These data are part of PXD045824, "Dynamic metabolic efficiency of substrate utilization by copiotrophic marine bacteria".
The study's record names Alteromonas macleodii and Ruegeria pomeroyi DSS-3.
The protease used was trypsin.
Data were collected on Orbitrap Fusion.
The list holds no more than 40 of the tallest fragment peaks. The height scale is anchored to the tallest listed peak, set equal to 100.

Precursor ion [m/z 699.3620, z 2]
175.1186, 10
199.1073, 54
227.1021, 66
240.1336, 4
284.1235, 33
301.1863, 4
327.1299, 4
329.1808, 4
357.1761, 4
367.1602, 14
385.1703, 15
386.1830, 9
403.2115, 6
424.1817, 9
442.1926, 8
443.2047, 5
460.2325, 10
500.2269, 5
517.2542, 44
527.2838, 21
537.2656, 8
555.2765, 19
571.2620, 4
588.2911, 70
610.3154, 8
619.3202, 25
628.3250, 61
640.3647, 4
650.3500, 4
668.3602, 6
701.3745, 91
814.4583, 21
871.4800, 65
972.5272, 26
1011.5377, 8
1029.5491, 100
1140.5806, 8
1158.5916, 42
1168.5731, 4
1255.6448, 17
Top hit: AAPEGTGIIAGGPMR (confident, 99%)
Molecular formula: C59H100N18O19S; Backbone bonds with an ion: 12 of 14; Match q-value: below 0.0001; Neutral mass: 1396.709 Da; Order taken from the database: P13-M14
Annotation:
- 175.1186: y1+
- 199.1073: internal PE-CO
- 227.1021: internal PE
- 240.1336: b3+
- 284.1235: internal PEG
- 329.1808: internal GTGI
- 385.1703: internal PEGT
- 386.1830: y3-NH3+
- 403.2115: y3+
- 442.1926: internal PEGTG
- 443.2047: y4-NH3+
- 460.2325: y4+
- 500.2269: y5-NH3+
- 517.2542: y5+
- 555.2765: internal PEGTGI
- 571.2620: y6-NH3+
- 588.2911: y6+
- 619.3202: y13-H2O++
- 628.3250: y13++
- 701.3745: y7+
- 814.4583: y8+
- 871.4800: y9+
- 972.5272: y10+
- 1011.5377: y11-H2O+
- 1029.5491: y11+
- 1140.5806: y12-H2O+
- 1158.5916: y12+
- 1255.6448: y13+